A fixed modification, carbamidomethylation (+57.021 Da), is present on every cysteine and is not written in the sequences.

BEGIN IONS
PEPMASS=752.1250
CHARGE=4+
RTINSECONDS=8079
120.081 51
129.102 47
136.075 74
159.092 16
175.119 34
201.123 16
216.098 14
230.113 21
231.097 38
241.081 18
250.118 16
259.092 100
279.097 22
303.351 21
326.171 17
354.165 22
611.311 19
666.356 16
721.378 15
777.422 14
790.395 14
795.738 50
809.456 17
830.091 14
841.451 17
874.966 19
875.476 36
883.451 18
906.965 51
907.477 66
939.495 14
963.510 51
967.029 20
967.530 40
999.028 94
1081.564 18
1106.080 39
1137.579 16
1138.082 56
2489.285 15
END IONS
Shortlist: {"EEIMTQNYALMQHFVLVTQGM(ox)RPPR": 0.90}
Modifications: oxidation on M21; Calculated mass: 3004.4721 Da; Error: -0.4 ppm; Bond coverage: 8 of 24; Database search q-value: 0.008; Precursor neutral mass: 3004.471 Da
Annotation: 259.092 b2, 999.028 y17²⁺, 136.075 immonium Y, 120.081 immonium F, 963.510 y16²⁺, 906.965 y15²⁺, 967.530 y17-CH4SO²⁺ M+1, 231.097 a2, 875.476 y15-CH4SO²⁺ M+1, 175.119 y1, 354.165 b3-H2O, 230.113 int TQ, 967.029 y17-CH4SO²⁺, 874.966 y15-CH4SO²⁺, 241.081 b2-H2O, 809.456 y14-CH4SO²⁺, 841.451 y14²⁺, 1137.579 y19²⁺, 666.356 y17³⁺, 201.123 int VT, 777.422 y13²⁺

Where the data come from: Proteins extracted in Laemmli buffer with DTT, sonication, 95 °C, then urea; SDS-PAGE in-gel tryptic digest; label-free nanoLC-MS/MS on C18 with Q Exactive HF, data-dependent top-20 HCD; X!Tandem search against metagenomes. The sample: organism: microbial mat metagenome (Epsilon- and Gammaproteobacteria); material: filamentous microbial biofilm; setting: shallow-water marine gas vent, about 3 m depth; extract: total protein, Laemmli buffer and urea, in-gel trypsin digest; method: label-free nanoLC-MS/MS, C18, Q Exactive HF, data-dependent acquisition. Enzyme used for proteolysis: trypsin.